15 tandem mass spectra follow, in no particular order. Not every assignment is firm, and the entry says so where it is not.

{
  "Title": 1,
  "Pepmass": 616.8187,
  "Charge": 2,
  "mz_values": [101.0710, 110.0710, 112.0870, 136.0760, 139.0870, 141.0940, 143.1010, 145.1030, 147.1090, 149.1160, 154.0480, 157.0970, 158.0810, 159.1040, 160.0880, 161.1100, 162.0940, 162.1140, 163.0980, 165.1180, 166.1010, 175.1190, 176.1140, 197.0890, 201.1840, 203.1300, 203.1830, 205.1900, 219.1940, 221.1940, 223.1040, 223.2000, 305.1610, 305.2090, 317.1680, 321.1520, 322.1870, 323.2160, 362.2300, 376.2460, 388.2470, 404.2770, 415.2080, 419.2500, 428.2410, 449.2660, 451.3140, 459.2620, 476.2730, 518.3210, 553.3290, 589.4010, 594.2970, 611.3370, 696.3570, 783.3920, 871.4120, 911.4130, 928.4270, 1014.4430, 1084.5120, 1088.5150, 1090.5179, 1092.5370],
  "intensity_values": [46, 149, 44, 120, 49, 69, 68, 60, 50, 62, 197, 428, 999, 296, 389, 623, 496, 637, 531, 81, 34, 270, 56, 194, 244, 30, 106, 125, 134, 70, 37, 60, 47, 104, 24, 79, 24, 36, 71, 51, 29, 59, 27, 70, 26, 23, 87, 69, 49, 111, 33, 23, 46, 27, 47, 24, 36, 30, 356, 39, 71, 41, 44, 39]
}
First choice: (+304.21)-GGGYGSQFR
Assignment confidence: 90%
Close rivals: none close
Precursor mass error: -1.9 ppm; Protein match: Suppressor of forked domain-containing protein (PHATRDRAFT_45697, B7FYK1)
Fragment annotation:
175.1190: y1
322.1870: y2
594.2970: y5
871.4120: y8
362.2300: b1
419.2500: b2
476.2730: b3
696.3570: b5
783.3920: b6
305.1610: y2-NH3
101.0710: Q immonium
112.0870: R-NH3 immonium
136.0760: Y immonium
305.2090: whole tag

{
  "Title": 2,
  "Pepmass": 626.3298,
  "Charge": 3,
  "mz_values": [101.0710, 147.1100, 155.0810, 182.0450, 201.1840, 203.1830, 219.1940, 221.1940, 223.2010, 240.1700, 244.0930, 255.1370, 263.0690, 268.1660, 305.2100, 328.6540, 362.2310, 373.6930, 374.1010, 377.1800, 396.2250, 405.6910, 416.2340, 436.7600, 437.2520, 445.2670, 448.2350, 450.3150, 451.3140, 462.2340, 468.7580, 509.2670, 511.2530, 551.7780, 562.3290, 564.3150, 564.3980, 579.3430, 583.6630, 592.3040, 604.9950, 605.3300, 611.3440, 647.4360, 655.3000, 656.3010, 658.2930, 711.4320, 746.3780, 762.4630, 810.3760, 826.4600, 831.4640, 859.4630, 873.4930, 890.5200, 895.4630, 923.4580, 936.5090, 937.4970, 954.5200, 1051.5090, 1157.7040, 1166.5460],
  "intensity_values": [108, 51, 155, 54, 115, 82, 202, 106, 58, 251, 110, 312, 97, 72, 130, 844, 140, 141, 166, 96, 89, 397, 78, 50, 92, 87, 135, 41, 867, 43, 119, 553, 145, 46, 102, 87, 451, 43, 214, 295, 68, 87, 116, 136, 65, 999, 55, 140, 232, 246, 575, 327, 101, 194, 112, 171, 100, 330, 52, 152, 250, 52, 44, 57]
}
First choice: (+304.21)-GMM(+31.99)PGIQDM(+15.99)LK(+304.21)
Assignment confidence: 65%
Close rivals: (+304.21)-GM(+31.99)MPGIQDM(+15.99)LK(+304.21) - 25%
Protein match: ferredoxin--NADP(+) reductase (PHATRDRAFT_23717, B7GCT8)
Fragment annotation under the best match:
451.3140: y1
564.3980: y2
711.4320: y3
826.4600: y4
954.5200: y5
611.3440: y8(2+)
362.2310: b1
656.3010: b3
810.3760: b5
923.4580: b6
1051.5090: b7
1166.5460: b8
647.4360: y3-CH4SO
762.4630: y4-CH4SO
890.5200: y5-CH4SO
936.5090: y5-H2O
937.4970: y5-NH3
468.7580: y5-H2O(2+)
579.3430: y8-CH4SO(2+)
895.4630: a6
604.9950: p-CH4SO(3+)
268.1660: internal-PGI
396.2250: internal-PGIQ
101.0710: Q immonium
305.2100: whole tag
605.3300: p-CH4SO(3+) iso1

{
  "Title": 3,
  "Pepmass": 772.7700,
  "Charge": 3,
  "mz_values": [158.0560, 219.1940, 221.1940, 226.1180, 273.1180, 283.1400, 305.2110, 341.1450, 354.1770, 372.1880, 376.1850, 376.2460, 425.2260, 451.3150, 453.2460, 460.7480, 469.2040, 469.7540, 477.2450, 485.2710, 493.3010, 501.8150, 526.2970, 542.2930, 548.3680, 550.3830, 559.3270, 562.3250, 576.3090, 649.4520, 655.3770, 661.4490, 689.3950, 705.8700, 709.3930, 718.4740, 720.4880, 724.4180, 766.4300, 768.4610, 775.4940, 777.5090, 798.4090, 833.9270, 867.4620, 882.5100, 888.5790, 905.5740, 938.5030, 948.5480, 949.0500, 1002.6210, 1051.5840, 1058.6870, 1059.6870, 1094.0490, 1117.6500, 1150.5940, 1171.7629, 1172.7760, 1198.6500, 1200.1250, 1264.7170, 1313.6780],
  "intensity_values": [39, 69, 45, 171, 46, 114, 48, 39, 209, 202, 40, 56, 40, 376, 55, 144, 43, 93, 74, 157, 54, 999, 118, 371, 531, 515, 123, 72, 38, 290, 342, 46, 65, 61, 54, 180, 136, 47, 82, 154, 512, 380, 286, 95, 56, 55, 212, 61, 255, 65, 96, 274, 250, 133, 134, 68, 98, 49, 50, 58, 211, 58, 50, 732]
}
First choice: (+304.21)-AWFGTALFDPQGAVVK(+304.21) selected as M+1
Assignment confidence: 99%
Close rivals: none close
Protein match: Uncharacterized protein (PHATRDRAFT_33675, B7FTJ5)
Fragment annotation:
451.3150: y1
550.3830: y2
649.4520: y3
720.4880: y4
777.5090: y5
905.5740: y6
1002.6210: y7
501.8150: y7(2+)
1117.6500: y8
559.3270: y8(2+)
1264.7170: y9
689.3950: y10(2+)
376.2460: b1
562.3250: b2
709.3930: b3
867.4620: b5
938.5030: b6
1051.5840: b7
1198.6500: b8
1313.6780: b9
493.3010: y7-NH3(2+)
226.1180: internal-PQ
283.1400: internal-PQG
341.1450: internal-DPQ
354.1770: internal-PQGA
376.1850: internal-LFD
453.2460: internal-PQGAV
305.2110: whole tag

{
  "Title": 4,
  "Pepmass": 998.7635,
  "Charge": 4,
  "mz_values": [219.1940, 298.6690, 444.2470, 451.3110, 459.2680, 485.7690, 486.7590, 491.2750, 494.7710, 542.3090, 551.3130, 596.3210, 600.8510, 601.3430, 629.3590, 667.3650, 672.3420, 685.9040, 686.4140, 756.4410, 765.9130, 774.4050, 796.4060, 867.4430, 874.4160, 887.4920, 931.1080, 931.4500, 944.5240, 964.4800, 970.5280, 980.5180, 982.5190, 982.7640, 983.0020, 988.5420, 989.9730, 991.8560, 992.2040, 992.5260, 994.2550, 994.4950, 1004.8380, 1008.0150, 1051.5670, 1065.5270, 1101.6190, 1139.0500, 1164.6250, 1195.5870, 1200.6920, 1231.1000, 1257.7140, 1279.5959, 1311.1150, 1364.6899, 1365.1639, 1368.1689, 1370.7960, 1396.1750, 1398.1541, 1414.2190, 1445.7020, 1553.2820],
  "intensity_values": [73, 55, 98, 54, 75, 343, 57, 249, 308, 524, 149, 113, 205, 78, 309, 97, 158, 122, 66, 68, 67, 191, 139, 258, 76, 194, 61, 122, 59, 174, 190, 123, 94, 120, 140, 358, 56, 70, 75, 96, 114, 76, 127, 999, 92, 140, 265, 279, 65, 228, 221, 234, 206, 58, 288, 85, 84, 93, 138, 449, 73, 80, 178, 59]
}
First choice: (+304.21)-GEPWLTIVGLC(+57.02)AIM(+15.99)DPPRPEC(+57.02)VQAIAEAHGAGVR selected as M+1
Assignment confidence: 99%
Close rivals: none close
Protein match: Cation-transporting P-type ATPase N-terminal domain-containing protein (PHATRDRAFT_23629, B7GCD8)
Fragment annotation:
459.2680: y5
596.3210: y6
298.6690: y6(2+)
667.3650: y7
796.4060: y8
867.4430: y9
980.5180: y10
1051.5670: y11
1008.0150: y19(2+)
672.3420: y19(3+)
1065.5270: y20(2+)
1139.0500: y21(2+)
1195.5870: y22(2+)
1231.1000: y23(2+)
1311.1150: y24(2+)
874.4160: y24(3+)
1396.1750: y26(2+)
931.1080: y26(3+)
1445.7020: y27(2+)
491.2750: b2
774.4050: b4
887.4920: b5
988.5420: b6
1101.6190: b7
1200.6920: b8
1257.7140: b9
1370.7960: b10
970.5280: b6-H2O
994.2550: p-NH3(4+)
931.4500: y26(3+) iso1

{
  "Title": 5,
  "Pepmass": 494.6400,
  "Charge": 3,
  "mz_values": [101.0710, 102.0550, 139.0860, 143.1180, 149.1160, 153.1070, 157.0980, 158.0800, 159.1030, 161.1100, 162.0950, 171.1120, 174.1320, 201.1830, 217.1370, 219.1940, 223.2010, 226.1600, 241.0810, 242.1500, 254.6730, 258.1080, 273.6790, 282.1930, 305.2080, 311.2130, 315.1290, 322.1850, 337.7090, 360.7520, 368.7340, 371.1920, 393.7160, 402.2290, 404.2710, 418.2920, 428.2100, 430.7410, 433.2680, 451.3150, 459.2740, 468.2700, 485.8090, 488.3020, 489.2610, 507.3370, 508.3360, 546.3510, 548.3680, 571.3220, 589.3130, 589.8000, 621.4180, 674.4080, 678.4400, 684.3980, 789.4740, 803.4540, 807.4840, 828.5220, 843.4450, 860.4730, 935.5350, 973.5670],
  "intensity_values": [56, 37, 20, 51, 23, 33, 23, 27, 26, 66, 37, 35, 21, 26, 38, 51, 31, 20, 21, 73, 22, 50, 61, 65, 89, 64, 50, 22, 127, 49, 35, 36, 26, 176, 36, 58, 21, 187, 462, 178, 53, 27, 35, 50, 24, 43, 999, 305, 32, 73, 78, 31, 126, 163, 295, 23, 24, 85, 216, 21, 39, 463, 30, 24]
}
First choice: (+304.21)-QIQEGLGK(+304.21) selected as M+1
Assignment confidence: 99%
Close rivals: none close
Protein match: Large ribosomal subunit protein bL12c (rpl12, A0T0C0)
Fragment annotation:
451.3150: y1
226.1600: y1(2+)
508.3360: y2
254.6730: y2(2+)
621.4180: y3
311.2130: y3(2+)
678.4400: y4
807.4840: y5
935.5350: y6
468.2700: y6(2+)
433.2680: b1
546.3510: b2
674.4080: b3
803.4540: b4
860.4730: b5
789.4740: y5-H2O
459.2740: y6-H2O(2+)
843.4450: b5-NH3
488.3020: p-H2O(3+)
143.1180: internal-GL-CO
171.1120: internal-GL
242.1500: internal-IQ
258.1080: internal-QE
315.1290: internal-QEG
371.1920: internal-IQE
428.2100: internal-IQEG
101.0710: Q immonium
102.0550: E immonium
305.2080: whole tag

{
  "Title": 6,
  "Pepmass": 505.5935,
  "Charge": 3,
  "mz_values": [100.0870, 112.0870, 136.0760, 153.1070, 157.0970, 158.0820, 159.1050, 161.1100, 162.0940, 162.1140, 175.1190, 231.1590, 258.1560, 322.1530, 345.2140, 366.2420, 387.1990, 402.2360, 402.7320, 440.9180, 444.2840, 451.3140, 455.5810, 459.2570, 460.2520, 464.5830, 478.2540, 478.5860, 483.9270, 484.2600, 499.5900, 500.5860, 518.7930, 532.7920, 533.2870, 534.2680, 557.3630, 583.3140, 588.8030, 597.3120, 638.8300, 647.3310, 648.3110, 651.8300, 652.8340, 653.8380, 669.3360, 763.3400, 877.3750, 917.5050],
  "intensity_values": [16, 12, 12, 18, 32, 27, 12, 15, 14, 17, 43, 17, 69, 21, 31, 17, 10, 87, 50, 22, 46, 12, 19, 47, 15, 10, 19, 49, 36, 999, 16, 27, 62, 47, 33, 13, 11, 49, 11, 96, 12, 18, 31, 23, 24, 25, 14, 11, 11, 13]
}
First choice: (+304.21)-RLNDNFQ(+0.98)M(+15.99)R
Assignment confidence: 95%
Close rivals: none close
Precursor mass error: -1.8 ppm; Protein match: Carbamoyl phosphate synthase arginine-specific large chain (PHATRDRAFT_24195, B7GEG8)
Fragment annotation:
175.1190: y1
322.1530: y2
231.1590: b1(2+)
402.2360: b4(2+)
917.5050: b5
459.2570: b5(2+)
532.7920: b6(2+)
597.3120: b7(2+)
258.1560: y2-CH4SO
387.1990: y3-CH4SO
534.2680: y4-CH4SO
648.3110: y5-CH4SO
877.3750: y7-CH4SO
588.8030: b7-NH3(2+)
484.2600: p-CH4SO(3+)
499.5900: p-H2O(3+)
112.0870: R-NH3 immonium

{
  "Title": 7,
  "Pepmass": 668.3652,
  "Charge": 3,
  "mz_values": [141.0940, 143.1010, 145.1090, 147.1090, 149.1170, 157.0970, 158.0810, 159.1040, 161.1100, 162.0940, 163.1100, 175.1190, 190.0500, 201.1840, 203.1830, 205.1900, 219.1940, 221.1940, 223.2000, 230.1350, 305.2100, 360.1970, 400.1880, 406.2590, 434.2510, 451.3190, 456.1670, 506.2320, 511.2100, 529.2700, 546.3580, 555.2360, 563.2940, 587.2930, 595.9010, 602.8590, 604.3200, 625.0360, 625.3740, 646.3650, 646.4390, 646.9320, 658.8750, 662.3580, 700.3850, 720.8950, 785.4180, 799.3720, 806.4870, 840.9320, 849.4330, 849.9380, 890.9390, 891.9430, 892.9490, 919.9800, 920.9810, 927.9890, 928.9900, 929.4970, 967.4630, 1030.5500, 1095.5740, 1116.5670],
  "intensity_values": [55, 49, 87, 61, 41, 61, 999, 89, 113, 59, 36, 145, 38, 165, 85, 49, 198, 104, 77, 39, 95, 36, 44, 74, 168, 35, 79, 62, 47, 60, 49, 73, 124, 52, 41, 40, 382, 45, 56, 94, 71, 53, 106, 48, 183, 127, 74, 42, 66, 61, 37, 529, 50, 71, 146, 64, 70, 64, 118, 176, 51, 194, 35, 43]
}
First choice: no confident match

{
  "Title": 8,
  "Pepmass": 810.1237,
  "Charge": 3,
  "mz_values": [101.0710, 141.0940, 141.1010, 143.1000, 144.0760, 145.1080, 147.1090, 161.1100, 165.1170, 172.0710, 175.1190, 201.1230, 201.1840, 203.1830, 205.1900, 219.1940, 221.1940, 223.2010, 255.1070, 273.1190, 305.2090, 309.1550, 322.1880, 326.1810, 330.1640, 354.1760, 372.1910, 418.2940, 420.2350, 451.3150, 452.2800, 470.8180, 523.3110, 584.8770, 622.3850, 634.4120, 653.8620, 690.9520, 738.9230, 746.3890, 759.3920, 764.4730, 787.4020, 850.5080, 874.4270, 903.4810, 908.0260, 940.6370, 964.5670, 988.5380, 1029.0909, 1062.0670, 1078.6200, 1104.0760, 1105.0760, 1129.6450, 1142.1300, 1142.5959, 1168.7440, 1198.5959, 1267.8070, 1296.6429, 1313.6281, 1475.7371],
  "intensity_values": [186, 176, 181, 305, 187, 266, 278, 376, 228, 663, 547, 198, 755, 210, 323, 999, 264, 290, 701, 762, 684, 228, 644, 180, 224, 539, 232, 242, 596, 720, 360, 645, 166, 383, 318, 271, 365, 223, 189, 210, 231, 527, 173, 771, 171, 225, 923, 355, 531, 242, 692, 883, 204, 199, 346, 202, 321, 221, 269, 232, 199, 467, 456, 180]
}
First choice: (+304.21)-FAVAALEDK(+304.21)DAELAAER selected as M+1
Assignment confidence: 80%
Close rivals: none close
Fragment annotation:
175.1190: y1
759.3920: y7
874.4270: y8
653.8620: y9(2+)
903.4810: y14(2+)
988.5380: y16(2+)
452.2800: b1
523.3110: b2
622.3850: b3
764.4730: b5

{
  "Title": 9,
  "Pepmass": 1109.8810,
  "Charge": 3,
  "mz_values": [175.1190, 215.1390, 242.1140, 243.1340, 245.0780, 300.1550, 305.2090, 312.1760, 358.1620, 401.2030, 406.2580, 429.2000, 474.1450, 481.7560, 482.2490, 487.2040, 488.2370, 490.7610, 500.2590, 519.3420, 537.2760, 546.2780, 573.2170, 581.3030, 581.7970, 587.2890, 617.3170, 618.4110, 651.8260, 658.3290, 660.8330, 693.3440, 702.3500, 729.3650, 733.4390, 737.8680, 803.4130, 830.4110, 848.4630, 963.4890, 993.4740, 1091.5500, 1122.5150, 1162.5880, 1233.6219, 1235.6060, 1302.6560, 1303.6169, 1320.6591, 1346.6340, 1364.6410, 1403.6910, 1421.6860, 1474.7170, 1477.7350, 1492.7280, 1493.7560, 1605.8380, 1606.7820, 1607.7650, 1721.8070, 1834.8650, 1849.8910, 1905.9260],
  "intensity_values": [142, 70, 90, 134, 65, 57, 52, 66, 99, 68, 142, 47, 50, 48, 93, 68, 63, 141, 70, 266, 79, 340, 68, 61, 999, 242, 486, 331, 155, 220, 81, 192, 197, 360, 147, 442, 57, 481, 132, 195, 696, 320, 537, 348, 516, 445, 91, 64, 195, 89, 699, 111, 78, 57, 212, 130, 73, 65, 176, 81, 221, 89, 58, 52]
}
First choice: (+304.21)-TIVDDDQAASTALDEIELEYTAASSTHR selected as M+1
Assignment confidence: 99%
Close rivals: none close
Protein match: Pentacotripeptide-repeat region of PRORP domain-containing protein (PTTT1_LOCUS33289, A0A8J9X487)
Fragment annotation:
175.1190: y1
312.1760: y2
500.2590: y4
587.2890: y5
658.3290: y6
729.3650: y7
830.4110: y8
993.4740: y9
1122.5150: y10
1235.6060: y11
1364.6410: y12
1477.7350: y13
1606.7820: y14
1721.8070: y15
1834.8650: y16
1905.9260: y17
406.2580: b1
519.3420: b2
618.4110: b3
733.4390: b4
848.4630: b5
963.4890: b6
1091.5500: b7
1162.5880: b8
1233.6219: b9
1320.6591: b10
1421.6860: b11
1492.7280: b12
1605.8380: b13
1849.8910: b15
482.2490: y4-H2O
488.2370: y9-H2O(2+)
1346.6340: y12-H2O
1302.6560: b10-H2O
1303.6169: b10-NH3
1403.6910: b11-H2O
1474.7170: b12-H2O
215.1390: internal-EI-CO
243.1340: internal-EI
245.0780: internal-DE
300.1550: internal-ALD
358.1620: internal-LDE
401.2030: internal-TALD
429.2000: internal-ALDE
474.1450: internal-DDDQ
487.2040: internal-DEIE

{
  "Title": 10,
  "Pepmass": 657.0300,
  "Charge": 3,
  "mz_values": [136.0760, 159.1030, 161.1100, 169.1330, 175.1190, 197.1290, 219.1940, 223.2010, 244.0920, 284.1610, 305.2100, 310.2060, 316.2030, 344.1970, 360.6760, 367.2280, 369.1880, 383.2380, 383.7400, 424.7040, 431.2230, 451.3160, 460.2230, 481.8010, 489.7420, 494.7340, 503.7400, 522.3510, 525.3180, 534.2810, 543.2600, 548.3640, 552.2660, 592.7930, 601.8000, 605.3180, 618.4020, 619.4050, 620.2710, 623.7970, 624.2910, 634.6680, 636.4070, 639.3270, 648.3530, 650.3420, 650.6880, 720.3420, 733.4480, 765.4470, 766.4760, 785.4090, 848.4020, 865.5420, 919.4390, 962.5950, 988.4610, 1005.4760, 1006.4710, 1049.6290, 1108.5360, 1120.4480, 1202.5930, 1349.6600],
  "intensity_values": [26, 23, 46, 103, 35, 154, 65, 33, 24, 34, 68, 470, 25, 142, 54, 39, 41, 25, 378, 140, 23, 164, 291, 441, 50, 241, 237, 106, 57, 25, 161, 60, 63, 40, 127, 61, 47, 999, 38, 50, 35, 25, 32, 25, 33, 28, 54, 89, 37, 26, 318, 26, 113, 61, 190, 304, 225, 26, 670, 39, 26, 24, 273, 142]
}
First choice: (+304.21)-DNADQASPVFPAK(+304.21) selected as M+1
Assignment confidence: 99%
Close rivals: none close
Protein match: tRNA(Phe) (4-demethylwyosine(37)-C(7)) aminocarboxypropyltransferase (PTTT1_LOCUS16734, A0A8J9X5J2)
Fragment annotation:
451.3160: y1
522.3510: y2
619.4050: y3
310.2060: y3(2+)
766.4760: y4
383.7400: y4(2+)
865.5420: y5
962.5950: y6
481.8010: y6(2+)
1049.6290: y7
525.3180: y7(2+)
534.2810: b2
605.3180: b3
720.3420: b4
848.4020: b5
919.4390: b6
1006.4710: b7
1202.5930: b9
1349.6600: b10
988.4610: b7-H2O
650.6880: p-H2O(3+)
169.1330: internal-PV-CO
197.1290: internal-PV
244.0920: internal-DQ
284.1610: internal-SPV
344.1970: internal-PVF
305.2100: whole tag

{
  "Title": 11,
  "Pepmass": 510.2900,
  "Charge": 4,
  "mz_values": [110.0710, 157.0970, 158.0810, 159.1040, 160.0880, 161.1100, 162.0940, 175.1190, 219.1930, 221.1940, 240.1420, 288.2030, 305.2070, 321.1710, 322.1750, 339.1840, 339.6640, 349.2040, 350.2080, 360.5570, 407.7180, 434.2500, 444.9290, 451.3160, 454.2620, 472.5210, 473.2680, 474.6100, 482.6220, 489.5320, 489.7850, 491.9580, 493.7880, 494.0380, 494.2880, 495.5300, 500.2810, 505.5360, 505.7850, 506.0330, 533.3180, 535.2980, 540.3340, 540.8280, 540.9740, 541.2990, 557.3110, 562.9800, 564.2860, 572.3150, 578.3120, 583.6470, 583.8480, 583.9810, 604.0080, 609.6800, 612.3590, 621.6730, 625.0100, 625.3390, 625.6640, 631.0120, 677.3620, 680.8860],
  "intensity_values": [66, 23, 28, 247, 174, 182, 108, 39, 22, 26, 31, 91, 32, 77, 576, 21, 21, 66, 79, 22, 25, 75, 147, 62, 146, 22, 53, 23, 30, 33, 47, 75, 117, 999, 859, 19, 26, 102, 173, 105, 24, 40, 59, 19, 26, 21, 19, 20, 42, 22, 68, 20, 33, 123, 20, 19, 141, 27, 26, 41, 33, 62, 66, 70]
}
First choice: (+304.21)-EVNK(+304.21)SGHLM(+15.99)ELR selected as M+1
Assignment confidence: 99%
Close rivals: none close
Protein match: 30S ribosomal protein S21 (PTTT1_LOCUS4086, A0A8J9S2B3)
Fragment annotation:
175.1190: y1
288.2030: y2
564.2860: y4
677.3620: y5
339.1840: y5(2+)
407.7180: y6(2+)
535.2980: y11(3+)
434.2500: b1
533.3180: b2
540.3340: b4(2+)
583.8480: b5(2+)
612.3590: b6(2+)
680.8860: b7(2+)
454.2620: b7(3+)
491.9580: b8(3+)
540.9740: b9(3+)
583.9810: b10(3+)
621.6730: b11(3+)
500.2810: y4-CH4SO
494.0380: p-CH4SO(4+)
505.5360: p-H2O(4+)
505.7850: p-NH3(4+)
110.0710: H immonium
494.2880: p-CH4SO(4+) iso1
506.0330: p-NH3(4+) iso1

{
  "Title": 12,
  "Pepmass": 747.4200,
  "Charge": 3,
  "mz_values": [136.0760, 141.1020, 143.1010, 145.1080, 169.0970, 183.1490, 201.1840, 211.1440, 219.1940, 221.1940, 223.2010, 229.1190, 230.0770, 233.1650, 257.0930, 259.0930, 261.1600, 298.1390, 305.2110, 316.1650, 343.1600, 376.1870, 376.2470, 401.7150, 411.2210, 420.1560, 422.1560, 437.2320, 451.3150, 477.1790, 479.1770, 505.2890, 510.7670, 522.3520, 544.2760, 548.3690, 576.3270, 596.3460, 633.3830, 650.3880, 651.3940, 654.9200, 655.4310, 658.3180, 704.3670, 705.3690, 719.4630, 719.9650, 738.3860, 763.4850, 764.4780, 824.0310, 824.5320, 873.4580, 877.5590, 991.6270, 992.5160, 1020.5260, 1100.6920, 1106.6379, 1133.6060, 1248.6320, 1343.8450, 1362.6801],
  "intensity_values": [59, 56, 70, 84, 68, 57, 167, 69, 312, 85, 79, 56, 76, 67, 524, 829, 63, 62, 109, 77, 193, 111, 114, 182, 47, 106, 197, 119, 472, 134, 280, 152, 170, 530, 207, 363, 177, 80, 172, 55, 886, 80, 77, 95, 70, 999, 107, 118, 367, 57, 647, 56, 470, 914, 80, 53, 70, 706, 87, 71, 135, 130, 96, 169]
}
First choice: (+304.21)-AEAEPAFLDNLIEAK(+304.21) selected as M+1
Assignment confidence: 99%
Close rivals: none close
Protein match: Uncharacterized protein (PTTT1_LOCUS4587, A0A8J9X319)
Fragment annotation:
451.3150: y1
522.3520: y2
651.3940: y3
764.4780: y4
877.5590: y5
1106.6379: y7
376.2470: b1
505.2890: b2
576.3270: b3
705.3690: b4
873.4580: b6
1020.5260: b7
1133.6060: b8
1248.6320: b9
1362.6801: b10
633.3830: y3-H2O
141.1020: internal-PA-CO
169.0970: internal-PA
229.1190: internal-LD
230.0770: internal-DN
233.1650: internal-FL-CO
261.1600: internal-FL
298.1390: internal-AEP
316.1650: internal-PAF
343.1600: internal-LDN
376.1870: internal-FLD
544.2760: internal-PAFLD
658.3180: internal-PAFLDN
305.2110: whole tag

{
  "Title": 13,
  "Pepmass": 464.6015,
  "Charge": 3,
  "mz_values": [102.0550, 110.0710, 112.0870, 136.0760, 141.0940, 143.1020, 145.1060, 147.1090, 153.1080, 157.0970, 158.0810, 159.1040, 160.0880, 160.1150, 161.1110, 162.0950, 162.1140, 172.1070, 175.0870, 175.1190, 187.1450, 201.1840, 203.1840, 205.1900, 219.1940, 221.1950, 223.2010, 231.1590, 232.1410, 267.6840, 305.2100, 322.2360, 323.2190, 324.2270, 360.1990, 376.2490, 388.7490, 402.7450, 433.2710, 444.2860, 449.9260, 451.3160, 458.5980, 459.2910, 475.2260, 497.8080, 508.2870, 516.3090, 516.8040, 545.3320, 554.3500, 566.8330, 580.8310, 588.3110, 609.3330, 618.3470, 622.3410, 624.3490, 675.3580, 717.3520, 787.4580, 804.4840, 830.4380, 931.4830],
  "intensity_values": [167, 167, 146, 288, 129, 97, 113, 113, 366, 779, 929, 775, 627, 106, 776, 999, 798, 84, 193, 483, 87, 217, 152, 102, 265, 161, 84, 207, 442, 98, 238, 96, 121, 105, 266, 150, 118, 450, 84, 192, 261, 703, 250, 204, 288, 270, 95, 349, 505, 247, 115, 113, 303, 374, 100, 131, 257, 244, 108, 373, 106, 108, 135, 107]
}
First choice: (+304.21)-RTIELN(+0.98)QGR
Assignment confidence: 75%
Close rivals: (+304.21)-RTIELNQ(+0.98)GR - 20%
Protein match: Protein fucoxanthin chlorophyll a/c protein (Lhcf9, B7G955)
Fragment annotation under the best match:
175.1190: y1
232.1410: y2
360.1990: y3
475.2260: y4
588.3110: y5
717.3520: y6
830.4380: y7
931.4830: y8
231.1590: b1(2+)
804.4840: b4
402.7450: b4(2+)
459.2910: b5(2+)
516.8040: b6(2+)
580.8310: b7(2+)
545.3320: b2-NH3
787.4580: b4-NH3
508.2870: b6-NH3(2+)
458.5980: p-H2O(3+)
102.0550: E immonium
112.0870: R-NH3 immonium
305.2100: whole tag

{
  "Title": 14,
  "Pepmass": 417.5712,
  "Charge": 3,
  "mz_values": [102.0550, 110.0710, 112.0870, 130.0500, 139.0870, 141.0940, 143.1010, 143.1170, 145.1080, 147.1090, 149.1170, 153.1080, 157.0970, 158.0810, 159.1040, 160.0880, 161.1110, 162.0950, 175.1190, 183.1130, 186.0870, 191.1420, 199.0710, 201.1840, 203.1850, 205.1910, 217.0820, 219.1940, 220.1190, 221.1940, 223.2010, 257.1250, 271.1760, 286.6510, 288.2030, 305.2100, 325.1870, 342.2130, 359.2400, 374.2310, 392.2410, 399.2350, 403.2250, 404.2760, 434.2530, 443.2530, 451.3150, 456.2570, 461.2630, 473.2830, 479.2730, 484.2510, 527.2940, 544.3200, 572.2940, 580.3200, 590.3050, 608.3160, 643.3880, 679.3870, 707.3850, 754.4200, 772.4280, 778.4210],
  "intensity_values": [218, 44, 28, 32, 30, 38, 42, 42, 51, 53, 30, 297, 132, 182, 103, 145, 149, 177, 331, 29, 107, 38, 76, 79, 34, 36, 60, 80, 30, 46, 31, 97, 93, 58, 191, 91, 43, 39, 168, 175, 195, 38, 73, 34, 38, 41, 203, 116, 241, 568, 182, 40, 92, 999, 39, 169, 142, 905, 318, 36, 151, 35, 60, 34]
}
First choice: (+304.21)-SSEVANAIR
Assignment confidence: 99%
Close rivals: none close
Precursor mass error: -1.2 ppm; Protein match: Small ribosomal subunit protein uS5 (PTTT1_LOCUS50395, A0A8J9TYP1)
Fragment annotation:
175.1190: y1
288.2030: y2
359.2400: y3
473.2830: y4
544.3200: y5
643.3880: y6
772.4280: y7
392.2410: b1
479.2730: b2
608.3160: b3
707.3850: b4
778.4210: b5
271.1760: y2-NH3
342.2130: y3-NH3
456.2570: y4-NH3
527.2940: y5-NH3
754.4200: y7-H2O
461.2630: b2-H2O
590.3050: b3-H2O
580.3200: a3
679.3870: a4
186.0870: internal-AN
199.0710: internal-SE-H2O
217.0820: internal-SE
257.1250: internal-ANA
102.0550: E immonium
112.0870: R-NH3 immonium
305.2100: whole tag

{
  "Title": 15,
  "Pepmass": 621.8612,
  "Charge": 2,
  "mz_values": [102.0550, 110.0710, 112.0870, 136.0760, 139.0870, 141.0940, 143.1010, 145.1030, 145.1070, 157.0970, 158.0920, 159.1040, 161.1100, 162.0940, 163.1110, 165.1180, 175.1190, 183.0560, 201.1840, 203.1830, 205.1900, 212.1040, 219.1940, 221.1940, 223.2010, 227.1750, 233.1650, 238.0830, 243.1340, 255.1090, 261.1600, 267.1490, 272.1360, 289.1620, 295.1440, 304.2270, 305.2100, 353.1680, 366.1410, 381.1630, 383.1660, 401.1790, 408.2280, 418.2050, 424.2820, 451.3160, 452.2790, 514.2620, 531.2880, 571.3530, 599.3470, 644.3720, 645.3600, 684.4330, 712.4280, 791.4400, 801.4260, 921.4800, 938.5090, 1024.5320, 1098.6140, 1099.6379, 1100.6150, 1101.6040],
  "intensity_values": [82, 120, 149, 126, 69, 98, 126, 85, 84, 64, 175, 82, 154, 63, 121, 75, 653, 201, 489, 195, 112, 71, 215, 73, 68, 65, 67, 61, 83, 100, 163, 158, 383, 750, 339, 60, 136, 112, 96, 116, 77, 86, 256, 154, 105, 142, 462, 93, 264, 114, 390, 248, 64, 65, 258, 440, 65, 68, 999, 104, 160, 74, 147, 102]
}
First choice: (+304.21)-FFLLQ(+0.98)NR
Assignment confidence: 98%
Close rivals: none close
Precursor mass error: +0.3 ppm; Protein match: AP complex subunit sigma (PTTT1_LOCUS42068, A0A8J9X7B8)
Fragment annotation:
175.1190: y1
289.1620: y2
418.2050: y3
531.2880: y4
644.3720: y5
791.4400: y6
452.2790: b1
599.3470: b2
712.4280: b3
158.0920: y1-NH3
272.1360: y2-NH3
401.1790: y3-NH3
514.2620: y4-NH3
424.2820: a1
571.3530: a2
684.4330: a3
227.1750: internal-LL
233.1650: internal-FL-CO
243.1340: internal-LQ(+0.98)
261.1600: internal-FL
112.0870: R-NH3 immonium
305.2100: whole tag

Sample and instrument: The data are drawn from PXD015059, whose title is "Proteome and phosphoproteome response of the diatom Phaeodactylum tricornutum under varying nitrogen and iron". Sample organism: Phaeodactylum tricornutum. The digesting enzyme was trypsin. Tandem mass spectra were obtained on LTQ Orbitrap Velos.